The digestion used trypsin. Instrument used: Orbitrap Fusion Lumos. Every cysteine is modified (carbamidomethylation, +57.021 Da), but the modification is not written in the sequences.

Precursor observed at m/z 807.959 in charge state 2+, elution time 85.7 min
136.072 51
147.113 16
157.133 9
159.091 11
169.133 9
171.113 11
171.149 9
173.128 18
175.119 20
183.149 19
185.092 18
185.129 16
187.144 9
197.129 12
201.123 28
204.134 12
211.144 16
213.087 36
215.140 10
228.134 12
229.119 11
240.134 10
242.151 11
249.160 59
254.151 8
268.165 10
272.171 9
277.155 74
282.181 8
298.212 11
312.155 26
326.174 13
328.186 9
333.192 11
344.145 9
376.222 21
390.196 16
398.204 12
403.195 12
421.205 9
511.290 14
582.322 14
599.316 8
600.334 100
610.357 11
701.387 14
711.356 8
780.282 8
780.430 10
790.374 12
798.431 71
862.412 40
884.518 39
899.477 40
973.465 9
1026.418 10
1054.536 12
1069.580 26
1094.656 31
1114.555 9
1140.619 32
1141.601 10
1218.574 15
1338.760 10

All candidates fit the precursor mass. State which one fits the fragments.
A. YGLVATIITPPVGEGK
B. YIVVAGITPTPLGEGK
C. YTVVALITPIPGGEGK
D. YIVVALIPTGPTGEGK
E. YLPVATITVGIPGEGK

It is B, YIVVAGITPTPLGEGK.

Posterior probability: 99%
Fragment assignments: 147.113: y1+, 204.134: y2+, 390.196: y4+, 600.334: y6+, 701.387: y7+, 798.431: y8+, 899.477: y9+, 1069.580: y11+, 1140.619: y12+, 1338.760: y14+, 277.155: b2+, 376.222: b3+, 582.322: y6-H2O+, 780.430: y8-H2O+, 249.160: a2+, 171.113: int. VA, 183.149: int. PL-CO, 187.144: int. IT-CO, 197.129: int. IT-H2O, 211.144: int. PL, 215.140: int. IT, 228.134: int. VAG, 242.151: int. AGI, 268.165: int. PLG